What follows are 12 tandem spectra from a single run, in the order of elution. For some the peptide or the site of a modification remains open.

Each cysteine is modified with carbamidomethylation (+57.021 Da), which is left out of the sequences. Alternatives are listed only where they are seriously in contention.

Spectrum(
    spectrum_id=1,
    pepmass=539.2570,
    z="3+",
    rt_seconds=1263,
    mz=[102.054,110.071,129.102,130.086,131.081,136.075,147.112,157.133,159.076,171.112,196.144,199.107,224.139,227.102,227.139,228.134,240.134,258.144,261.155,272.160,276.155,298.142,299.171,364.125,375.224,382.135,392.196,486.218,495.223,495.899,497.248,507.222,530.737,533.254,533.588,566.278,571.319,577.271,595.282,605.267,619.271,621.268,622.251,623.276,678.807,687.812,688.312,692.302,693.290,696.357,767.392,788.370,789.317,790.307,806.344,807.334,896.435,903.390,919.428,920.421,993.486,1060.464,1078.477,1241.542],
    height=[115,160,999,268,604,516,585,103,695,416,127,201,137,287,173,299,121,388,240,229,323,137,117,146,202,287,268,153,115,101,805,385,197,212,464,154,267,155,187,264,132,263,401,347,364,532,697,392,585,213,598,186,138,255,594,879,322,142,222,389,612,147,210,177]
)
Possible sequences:
1. [Acetyl]-AKEDHPEASAYVEK	good, 90%
Mods: acetylation on the N-terminus; Formula: C70H106N18O26; Calculated mass: 1614.7526 Da; Error: -2.1 ppm; Residues whose order the peaks leave open: A1-K2, E3-D4, S9-A10
Peak identities: 102.054 -> Imm-E | 110.071 -> Imm-H | 129.102 -> y1-H2O | 130.086 -> y1-NH3 | 131.081 -> int AS-CO | 136.075 -> Imm-Y | 147.112 -> y1 | 159.076 -> int AS | 199.107 -> int PE-CO | 224.139 -> b2-H2O | 227.102 -> int PE | 258.144 -> y2-H2O | 276.155 -> y2 | 298.142 -> int PEA | 364.125 -> int EDH-H2O | 375.224 -> y3 | 382.135 -> int EDH | 486.218 -> b4 | 495.223 -> b9-H2O²⁺ | 497.248 -> y9²⁺ | 530.737 -> b10-H2O²⁺ | 533.254 -> p-H2O³⁺ | 595.282 -> a5 | 605.267 -> b5-H2O | 619.271 -> int PEASAY | 621.268 -> b11²⁺ | 623.276 -> b5 | 678.807 -> y12-H2O²⁺ | 687.812 -> y12²⁺ | 688.312 -> y12²⁺ M+1 | 696.357 -> y6 | 767.392 -> y7 | 896.435 -> y8 | 903.390 -> b8-NH3 | 993.486 -> y9 | 1060.464 -> b10-H2O | 1078.477 -> b10 | 1241.542 -> b11

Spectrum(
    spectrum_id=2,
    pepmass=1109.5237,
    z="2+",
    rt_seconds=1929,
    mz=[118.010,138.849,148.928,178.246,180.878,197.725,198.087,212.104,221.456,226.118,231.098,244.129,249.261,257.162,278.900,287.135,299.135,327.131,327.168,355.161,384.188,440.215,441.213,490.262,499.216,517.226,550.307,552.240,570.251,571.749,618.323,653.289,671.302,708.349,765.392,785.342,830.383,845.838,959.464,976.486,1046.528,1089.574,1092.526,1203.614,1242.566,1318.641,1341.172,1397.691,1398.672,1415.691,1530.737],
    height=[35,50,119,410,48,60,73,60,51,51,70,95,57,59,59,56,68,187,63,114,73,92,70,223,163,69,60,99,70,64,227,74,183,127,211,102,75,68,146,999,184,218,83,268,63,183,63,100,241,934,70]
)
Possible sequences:
1. AATEGSATNPN[Deamidated]NLPNFGASQQK	fair, 80%
2. AATEGSATNPNN[Deamidated]LPNFGASQQK	speculative, 10%
The site of the modification is ambiguous.
Peak identities (top candidate): 212.104 -> int NP | 226.118 -> b3-H2O | 231.098 -> int TE | 244.129 -> b3 | 257.162 -> y2-H2O | 287.135 -> int ATN | 327.131 -> int NPN[Deamidated] | 355.161 -> b4-H2O | 384.188 -> int ATNP | 440.215 -> int PN[Deamidated]NL | 490.262 -> y4 | 499.216 -> b6-H2O | 517.226 -> b6 | 570.251 -> b7-H2O | 618.323 -> y6 | 671.302 -> b8-H2O | 708.349 -> y13²⁺ | 765.392 -> y7 | 785.342 -> b9-H2O | 959.464 -> y9-NH3 | 976.486 -> y9 | 1089.574 -> y10 | 1203.614 -> y11 | 1242.566 -> b13 | 1318.641 -> y12 | 1397.691 -> y13-H2O | 1398.672 -> y13-NH3 | 1415.691 -> y13

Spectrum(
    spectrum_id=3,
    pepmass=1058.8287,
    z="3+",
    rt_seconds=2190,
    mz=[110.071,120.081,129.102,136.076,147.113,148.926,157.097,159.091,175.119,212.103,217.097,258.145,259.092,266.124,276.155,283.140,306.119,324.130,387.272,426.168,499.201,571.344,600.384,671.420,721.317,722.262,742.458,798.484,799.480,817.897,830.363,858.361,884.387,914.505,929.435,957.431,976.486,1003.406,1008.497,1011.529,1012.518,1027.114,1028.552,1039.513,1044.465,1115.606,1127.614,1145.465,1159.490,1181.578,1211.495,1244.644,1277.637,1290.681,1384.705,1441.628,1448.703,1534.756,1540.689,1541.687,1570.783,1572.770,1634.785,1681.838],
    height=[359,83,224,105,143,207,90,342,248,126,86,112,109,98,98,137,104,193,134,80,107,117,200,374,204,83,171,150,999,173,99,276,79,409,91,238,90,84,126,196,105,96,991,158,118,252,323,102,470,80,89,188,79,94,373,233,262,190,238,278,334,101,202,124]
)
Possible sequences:
1. GVEEE[Methyl]YHVSDPNAVWGM[Oxidation]ESTEARPVVEK	speculative, 30%
2. GVE[Methyl]EEYHVSDPNAVWGM[Oxidation]ESTEARPVVEK	speculative, 30%
3. GVEE[Methyl]EYHVSDPNAVWGM[Oxidation]ESTEARPVVEK	speculative, 30%
The site of the modification is ambiguous.
Peak identities (top candidate): 110.071 -> Imm-H | 129.102 -> a2 | 136.076 -> Imm-Y | 147.113 -> y1 | 157.097 -> b2 | 159.091 -> Imm-W | 258.145 -> a3 | 276.155 -> y2 | 283.140 -> int PNA | 571.344 -> y5 | 798.484 -> y7 | 817.897 -> y14²⁺ | 830.363 -> a7 | 858.361 -> b7 | 929.435 -> a8 | 957.431 -> b8 | 1008.497 -> y18²⁺ | 1044.465 -> b9 | 1115.606 -> y10 | 1159.490 -> b10 | 1244.644 -> y11 | 1384.705 -> y13-CH4SO | 1441.628 -> b13 | 1448.703 -> y13 | 1540.689 -> b14 | 1541.687 -> b14 M+1 | 1570.783 -> y14-CH4SO | 1634.785 -> y14

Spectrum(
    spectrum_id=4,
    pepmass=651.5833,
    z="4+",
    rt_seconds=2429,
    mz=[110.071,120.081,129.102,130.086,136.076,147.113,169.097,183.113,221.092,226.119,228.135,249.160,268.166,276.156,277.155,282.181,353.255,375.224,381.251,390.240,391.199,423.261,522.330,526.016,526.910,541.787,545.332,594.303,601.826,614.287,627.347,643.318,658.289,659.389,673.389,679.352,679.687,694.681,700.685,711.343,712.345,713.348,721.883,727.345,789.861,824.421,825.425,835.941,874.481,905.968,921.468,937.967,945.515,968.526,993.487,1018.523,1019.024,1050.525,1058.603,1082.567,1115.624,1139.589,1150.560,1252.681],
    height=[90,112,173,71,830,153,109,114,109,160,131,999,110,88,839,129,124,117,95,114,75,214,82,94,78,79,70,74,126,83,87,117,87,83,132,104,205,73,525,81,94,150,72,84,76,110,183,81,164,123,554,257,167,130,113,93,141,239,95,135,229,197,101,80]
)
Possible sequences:
1. IYLNPQGM[Oxidation]LDW[Trp->Kynurenin]HGLASQHVYLK	good, 90%
Mods: oxidation on M8 and oxidation to kynurenine on W11; Formula: C119H179N31O33S; Calculated mass: 2602.3002 Da; Error: +1.5 ppm; Residues whose order the peaks leave open: I1-Y2, P5-Q6, G7-M8, L9-D10, S16-Q17, Y20-L21
Peak identities: 110.071 -> Imm-H | 129.102 -> y1-H2O | 130.086 -> y1-NH3 | 136.076 -> Imm-Y | 147.113 -> y1 | 226.119 -> int PQ | 228.135 -> int LN | 249.160 -> a2 | 277.155 -> b2 | 390.240 -> b3 | 391.199 -> int YLN | 423.261 -> y3 | 522.330 -> y4 | 658.289 -> int PQGM[Oxidation]LD | 659.389 -> y5 | 700.685 -> y18³⁺ | 721.883 -> y12²⁺ | 835.941 -> y14²⁺ | 874.481 -> y7 | 905.968 -> y16-CH4SO²⁺ | 937.967 -> y16²⁺ | 945.515 -> y8 | 993.487 -> y17-NH3²⁺ | 1018.523 -> y18-CH4SO²⁺ | 1019.024 -> y18-CH4SO²⁺ M+1 | 1050.525 -> y18²⁺ | 1058.603 -> y9 | 1115.624 -> y10 | 1252.681 -> y11

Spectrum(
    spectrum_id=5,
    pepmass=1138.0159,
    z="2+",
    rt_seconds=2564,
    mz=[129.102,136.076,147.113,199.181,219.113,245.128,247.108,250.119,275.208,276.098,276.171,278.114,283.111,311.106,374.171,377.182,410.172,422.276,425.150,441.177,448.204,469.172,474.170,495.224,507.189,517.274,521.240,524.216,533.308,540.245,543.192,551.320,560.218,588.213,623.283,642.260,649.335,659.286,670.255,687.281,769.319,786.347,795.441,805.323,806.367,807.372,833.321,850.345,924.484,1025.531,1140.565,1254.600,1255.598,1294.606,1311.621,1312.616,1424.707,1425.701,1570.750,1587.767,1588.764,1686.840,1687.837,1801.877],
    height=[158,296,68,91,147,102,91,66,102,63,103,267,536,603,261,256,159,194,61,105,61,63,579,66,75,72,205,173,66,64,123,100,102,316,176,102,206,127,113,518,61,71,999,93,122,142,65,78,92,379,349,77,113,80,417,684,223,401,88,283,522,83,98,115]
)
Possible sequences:
1. M[Oxidation]YYNVYIGDN[Deamidated]TEPFEFKK	firm, 99%
Mods: oxidation on M1 and deamidation on N10; Formula: C106H147N21O33S; Calculated mass: 2274.0191 Da; Error: -0.8 ppm; Residues whose order the peaks leave open: M1-Y2, G8-D9, P13-F14
Peak identities: 129.102 -> y1-H2O | 136.076 -> Imm-Y | 147.113 -> y1 | 245.128 -> int PF | 247.108 -> b2-CH4SO | 250.119 -> int YN-CO | 275.208 -> y2 | 276.171 -> int FK | 278.114 -> int YN | 283.111 -> a2 | 311.106 -> b2 | 374.171 -> int EPF | 377.182 -> int YNV | 410.172 -> b3-CH4SO | 422.276 -> y3 | 441.177 -> int YYN | 474.170 -> b3 | 521.240 -> int PFEF | 524.216 -> b4-CH4SO | 533.308 -> y4-H2O | 540.245 -> int YYNV | 551.320 -> y4 | 560.218 -> a4 | 588.213 -> b4 | 623.283 -> b5-CH4SO | 649.335 -> int PFEFK | 659.286 -> a5 | 670.255 -> b5-NH3 | 687.281 -> b5 | 786.347 -> b6-CH4SO | 795.441 -> y6 | 833.321 -> b6-NH3 | 850.345 -> b6 | 924.484 -> y7 | 1025.531 -> y8 | 1140.565 -> y9 | 1294.606 -> y11-H2O | 1312.616 -> y11 | 1425.701 -> y12 | 1570.750 -> y13-H2O | 1588.764 -> y13 | 1687.837 -> y14 | 1801.877 -> y15

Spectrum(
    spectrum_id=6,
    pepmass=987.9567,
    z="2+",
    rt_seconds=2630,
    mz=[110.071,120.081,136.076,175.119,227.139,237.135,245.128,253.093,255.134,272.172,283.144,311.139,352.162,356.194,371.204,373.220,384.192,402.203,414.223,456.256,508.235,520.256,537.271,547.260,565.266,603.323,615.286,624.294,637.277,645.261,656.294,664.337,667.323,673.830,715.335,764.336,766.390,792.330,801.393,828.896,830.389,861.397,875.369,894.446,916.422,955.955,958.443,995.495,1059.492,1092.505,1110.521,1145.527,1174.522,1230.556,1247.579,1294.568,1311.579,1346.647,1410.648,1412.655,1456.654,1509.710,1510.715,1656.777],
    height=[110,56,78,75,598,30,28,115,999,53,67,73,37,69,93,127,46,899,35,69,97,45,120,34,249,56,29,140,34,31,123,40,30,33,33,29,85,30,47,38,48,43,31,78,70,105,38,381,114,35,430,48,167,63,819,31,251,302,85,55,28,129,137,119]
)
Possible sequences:
1. [Delta:H(2)C(2)]-EVFYVHDTQYFM[Oxidation]PTR	good, 85%
Mods: an acetaldehyde adduct on the N-terminus and oxidation on M12; Calculated mass: 1973.8982 Da; Error: +0.3 ppm; Residues whose order the peaks leave open: E1-V2, P13-T14
Peak identities: 110.071 -> Imm-H | 120.081 -> Imm-F | 136.076 -> Imm-Y | 175.119 -> y1 | 227.139 -> a2 | 237.135 -> int VH | 253.093 -> int HD | 255.134 -> b2 | 283.144 -> int FY-CO | 311.139 -> int FY | 352.162 -> int VHD | 356.194 -> y3-NH3 | 373.220 -> y3 | 384.192 -> b3-H2O | 402.203 -> b3 | 456.256 -> y4-CH4SO | 520.256 -> y4 | 537.271 -> a4 | 547.260 -> b4-H2O | 565.266 -> b4 | 603.323 -> y5-CH4SO | 624.294 -> y10-CH4SO²⁺ | 656.294 -> y10²⁺ | 664.337 -> b5 | 667.323 -> y5 | 766.390 -> y6-CH4SO | 801.393 -> b6 | 830.389 -> y6 | 894.446 -> y7-CH4SO | 916.422 -> b7 | 955.955 -> p-CH4SO²⁺ | 958.443 -> y7 | 995.495 -> y8-CH4SO | 1059.492 -> y8 | 1110.521 -> y9-CH4SO | 1145.527 -> b9 | 1174.522 -> y9 | 1247.579 -> y10-CH4SO | 1311.579 -> y10 | 1346.647 -> y11-CH4SO | 1410.648 -> y11 | 1509.710 -> y12-CH4SO | 1510.715 -> y12-CH4SO M+1 | 1656.777 -> y13-CH4SO

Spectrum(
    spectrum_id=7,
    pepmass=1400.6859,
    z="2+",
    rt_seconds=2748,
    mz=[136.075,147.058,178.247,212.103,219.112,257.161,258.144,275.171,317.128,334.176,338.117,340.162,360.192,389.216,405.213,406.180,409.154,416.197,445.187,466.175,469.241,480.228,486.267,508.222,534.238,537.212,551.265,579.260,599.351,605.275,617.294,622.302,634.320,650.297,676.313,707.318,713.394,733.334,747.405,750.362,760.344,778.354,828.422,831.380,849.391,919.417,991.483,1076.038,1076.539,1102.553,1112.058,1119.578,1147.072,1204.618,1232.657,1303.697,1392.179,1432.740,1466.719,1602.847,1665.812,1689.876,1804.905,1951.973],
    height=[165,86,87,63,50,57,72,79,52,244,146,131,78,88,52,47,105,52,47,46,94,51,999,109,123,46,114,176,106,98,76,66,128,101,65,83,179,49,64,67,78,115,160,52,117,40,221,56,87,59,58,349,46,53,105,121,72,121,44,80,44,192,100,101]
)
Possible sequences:
1. [Carbamyl]-GLYMAAGAAFDSGIEAIKYDNLPNQK	tentative, 60%
Peak identities: 136.075 -> Imm-Y | 212.103 -> int PN | 219.112 -> int AF | 257.161 -> y2-H2O | 258.144 -> y2-NH3 | 275.171 -> y2 | 340.162 -> int PNQ | 389.216 -> y3 | 469.241 -> y4-NH3 | 480.228 -> a4 | 486.267 -> y4 | 508.222 -> b4 | 551.265 -> a5 | 579.260 -> b5 | 599.351 -> y5 | 622.302 -> a6 | 650.297 -> b6 | 707.318 -> b7 | 713.394 -> y6 | 750.362 -> a8 | 760.344 -> b8-H2O | 778.354 -> b8 | 828.422 -> y7 | 831.380 -> b9-H2O | 849.391 -> b9 | 991.483 -> y8 | 1076.038 -> y20²⁺ | 1076.539 -> y20²⁺ M+1 | 1102.553 -> y9-NH3 | 1119.578 -> y9 | 1147.072 -> y22²⁺ | 1232.657 -> y10 | 1303.697 -> y11 | 1392.179 -> p-NH3²⁺ | 1432.740 -> y12 | 1602.847 -> y14 | 1689.876 -> y15 | 1804.905 -> y16 | 1951.973 -> y17

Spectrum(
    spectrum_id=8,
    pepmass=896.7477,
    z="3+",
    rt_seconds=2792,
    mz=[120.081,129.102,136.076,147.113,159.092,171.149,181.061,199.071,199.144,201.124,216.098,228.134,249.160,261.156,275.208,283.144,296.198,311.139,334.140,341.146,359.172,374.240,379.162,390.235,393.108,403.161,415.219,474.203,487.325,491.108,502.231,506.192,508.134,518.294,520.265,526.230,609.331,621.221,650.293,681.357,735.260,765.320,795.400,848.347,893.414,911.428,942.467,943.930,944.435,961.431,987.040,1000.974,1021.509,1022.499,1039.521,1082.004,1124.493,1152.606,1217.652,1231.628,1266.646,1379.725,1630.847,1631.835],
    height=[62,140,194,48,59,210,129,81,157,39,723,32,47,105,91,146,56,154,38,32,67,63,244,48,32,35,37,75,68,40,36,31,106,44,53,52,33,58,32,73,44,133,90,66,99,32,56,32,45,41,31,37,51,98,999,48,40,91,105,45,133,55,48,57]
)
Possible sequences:
1. SQYFYIDNDM[Dioxidation]INIPFNYQDKK	good, 85%
Mods: dioxidation on M10; Formula: C122H174N28O39S; Calculated mass: 2687.2214 Da; Error: -0.0 ppm; Residues whose order the peaks leave open: S1-Q2, Y5-I6, D7-M10
Peak identities: 120.081 -> Imm-F | 129.102 -> y1-H2O | 136.076 -> Imm-Y | 147.113 -> y1 | 199.071 -> b2-NH3 | 216.098 -> b2 | 228.134 -> int IN | 275.208 -> y2 | 283.144 -> int YF-CO | 311.139 -> int YF | 359.172 -> int PFN | 379.162 -> b3 | 390.235 -> y3 | 393.108 -> int NDM[Dioxidation] | 474.203 -> int YFY | 506.192 -> int NDM[Dioxidation]I | 508.134 -> int DNDM[Dioxidation] | 518.294 -> y4 | 520.265 -> y8²⁺ | 526.230 -> b4 | 650.293 -> int PFNYQ | 681.357 -> y5 | 765.320 -> int PFNYQD | 795.400 -> y6 | 942.467 -> y7 | 943.930 -> y15²⁺ | 944.435 -> y15²⁺ M+1 | 1021.509 -> y8-H2O | 1022.499 -> y8-NH3 | 1039.521 -> y8 | 1082.004 -> y17²⁺ | 1152.606 -> y9 | 1266.646 -> y10 | 1379.725 -> y11

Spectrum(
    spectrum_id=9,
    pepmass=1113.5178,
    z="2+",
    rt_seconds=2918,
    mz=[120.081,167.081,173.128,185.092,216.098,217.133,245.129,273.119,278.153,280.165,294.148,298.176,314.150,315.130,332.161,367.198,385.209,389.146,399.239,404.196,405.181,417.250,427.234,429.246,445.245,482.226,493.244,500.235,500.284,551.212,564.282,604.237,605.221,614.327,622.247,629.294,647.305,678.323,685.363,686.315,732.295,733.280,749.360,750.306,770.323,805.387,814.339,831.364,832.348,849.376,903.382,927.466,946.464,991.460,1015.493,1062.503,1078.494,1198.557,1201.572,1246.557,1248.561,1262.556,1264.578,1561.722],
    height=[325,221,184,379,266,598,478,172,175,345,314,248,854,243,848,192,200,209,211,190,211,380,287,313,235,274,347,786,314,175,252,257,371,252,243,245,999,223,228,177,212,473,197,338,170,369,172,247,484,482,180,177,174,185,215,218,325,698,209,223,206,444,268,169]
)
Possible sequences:
1. FPSISDWIW[Dioxidation]SNQANAAQMK	speculative, 25%
2. FPSISDW[Dioxidation]IWSNQANAAQMK	speculative, 15%
The site of the modification is ambiguous.
Peak identities (top candidate): 120.081 -> Imm-F | 217.133 -> a2 | 245.129 -> b2 | 278.153 -> y2 | 280.165 -> int PSI-H2O | 298.176 -> int PSI | 314.150 -> b3-H2O | 332.161 -> b3 | 385.209 -> int PSIS | 389.146 -> int SDW | 417.250 -> a4 | 427.234 -> b4-H2O | 445.245 -> b4 | 500.235 -> int PSISD | 629.294 -> b6-H2O | 647.305 -> b6 | 686.315 -> int PSISDW | 946.464 -> b8 | 991.460 -> y17²⁺ | 1062.503 -> y10 | 1262.556 -> y11-H2O | 1561.722 -> y13-H2O

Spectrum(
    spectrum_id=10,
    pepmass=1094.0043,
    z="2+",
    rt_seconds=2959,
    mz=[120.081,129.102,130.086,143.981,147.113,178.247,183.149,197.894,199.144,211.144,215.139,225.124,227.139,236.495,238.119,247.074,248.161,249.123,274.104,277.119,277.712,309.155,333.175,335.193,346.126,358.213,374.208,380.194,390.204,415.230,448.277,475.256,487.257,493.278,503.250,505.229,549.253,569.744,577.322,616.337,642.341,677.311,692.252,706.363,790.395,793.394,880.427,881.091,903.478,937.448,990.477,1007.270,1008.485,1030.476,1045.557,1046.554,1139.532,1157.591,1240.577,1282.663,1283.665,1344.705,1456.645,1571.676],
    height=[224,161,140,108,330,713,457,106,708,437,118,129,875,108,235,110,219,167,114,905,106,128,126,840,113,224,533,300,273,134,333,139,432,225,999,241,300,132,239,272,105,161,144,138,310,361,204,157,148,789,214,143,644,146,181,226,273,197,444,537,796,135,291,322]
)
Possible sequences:
1. [Acetyl]-AIFEIDSETMAGSSEEISTK	good, 85%
Mods: acetylation on the N-terminus; Formula: C92H147N21O38S; Calculated mass: 2185.9937 Da; Error: +0.2 ppm; Residues whose order the peaks leave open: A1-I2, S7-E8
Peak identities: 120.081 -> Imm-F | 129.102 -> y1-H2O | 130.086 -> y1-NH3 | 147.113 -> y1 | 199.144 -> a2 | 227.139 -> b2 | 248.161 -> y2 | 249.123 -> int FE-CO | 277.119 -> int FE | 335.193 -> y3 | 346.126 -> int SEE | 374.208 -> b3 | 390.204 -> int IFE | 448.277 -> y4 | 475.256 -> a4 | 503.250 -> b4 | 505.229 -> int FEID | 577.322 -> y5 | 616.337 -> b5 | 706.363 -> y6 | 793.394 -> y7 | 880.427 -> y8 | 937.448 -> y9 | 990.477 -> y10-H2O | 1008.485 -> y10 | 1030.476 -> b9-H2O | 1139.532 -> y11 | 1240.577 -> y12 | 1456.645 -> y14 | 1571.676 -> y15

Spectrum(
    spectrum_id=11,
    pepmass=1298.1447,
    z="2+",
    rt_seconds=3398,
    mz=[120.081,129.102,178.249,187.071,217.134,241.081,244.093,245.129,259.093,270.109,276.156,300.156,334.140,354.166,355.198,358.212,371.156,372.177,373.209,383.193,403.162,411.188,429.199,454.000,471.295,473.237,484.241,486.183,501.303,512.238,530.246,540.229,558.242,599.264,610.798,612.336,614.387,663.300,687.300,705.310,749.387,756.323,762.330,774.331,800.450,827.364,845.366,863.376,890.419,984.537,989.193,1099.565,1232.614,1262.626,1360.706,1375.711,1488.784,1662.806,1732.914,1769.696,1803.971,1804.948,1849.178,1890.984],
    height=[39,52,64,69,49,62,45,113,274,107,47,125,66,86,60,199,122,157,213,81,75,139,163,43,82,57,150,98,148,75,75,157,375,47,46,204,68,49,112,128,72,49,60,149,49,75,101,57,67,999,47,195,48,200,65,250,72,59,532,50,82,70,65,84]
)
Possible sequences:
1. [Acetyl]-TDIGEFSAPFILYDPSGEIKPEK	good, 85%
Mods: acetylation on the N-terminus; Formula: C120H179N25O39; Calculated mass: 2594.2792 Da; Error: -1.7 ppm; Residues whose order the peaks leave open: T1-D2, S7-A8, P9-F10, P15-S16, G17-E18, E22-K23
Peak identities: 120.081 -> Imm-F | 129.102 -> y1-H2O | 187.071 -> int GE | 217.134 -> int PF-CO | 241.081 -> b2-H2O | 245.129 -> int PF | 259.093 -> b2 | 276.156 -> y2 | 300.156 -> int IGE | 334.140 -> int GEF | 354.166 -> b3-H2O | 355.198 -> y3-H2O | 358.212 -> int PFI | 371.156 -> int PSGE | 372.177 -> b3 | 373.209 -> y3 | 411.188 -> b4-H2O | 429.199 -> b4 | 471.295 -> int PFIL | 484.241 -> int PSGEI | 501.303 -> y4 | 530.246 -> a5 | 540.229 -> b5-H2O | 558.242 -> b5 | 612.336 -> int PSGEIK | 614.387 -> y5 | 687.300 -> b6-H2O | 705.310 -> b6 | 749.387 -> int PFILYD | 774.331 -> b7-H2O | 800.450 -> y7 | 845.366 -> b8-H2O | 863.376 -> b8 | 984.537 -> y9 | 1099.565 -> y10 | 1262.626 -> y11 | 1375.711 -> y12 | 1488.784 -> y13 | 1732.914 -> y15 | 1890.984 -> y17

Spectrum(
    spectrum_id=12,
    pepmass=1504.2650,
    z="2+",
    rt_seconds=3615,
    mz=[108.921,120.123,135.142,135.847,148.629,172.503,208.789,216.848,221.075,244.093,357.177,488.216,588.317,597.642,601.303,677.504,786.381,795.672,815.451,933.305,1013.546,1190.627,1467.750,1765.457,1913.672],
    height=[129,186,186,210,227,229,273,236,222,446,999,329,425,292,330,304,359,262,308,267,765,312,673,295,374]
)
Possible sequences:
1. [Acetyl]-SNLMLQGVIDNANKPIEDPTVQFFFK	tentative, 40%
Peak identities: 244.093 -> b2 | 357.177 -> b3 | 488.216 -> b4 | 588.317 -> y4 | 601.303 -> b5 | 786.381 -> b7 | 815.451 -> y6 | 1013.546 -> y8 | 1467.750 -> y12

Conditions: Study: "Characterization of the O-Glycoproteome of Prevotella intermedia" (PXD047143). Sample organism: Prevotella intermedia ATCC 25611 = DSM 20706. Sample conditions: strain: ATCC 25611. Digestion protease: trypsin. Instrument | Orbitrap Fusion Lumos.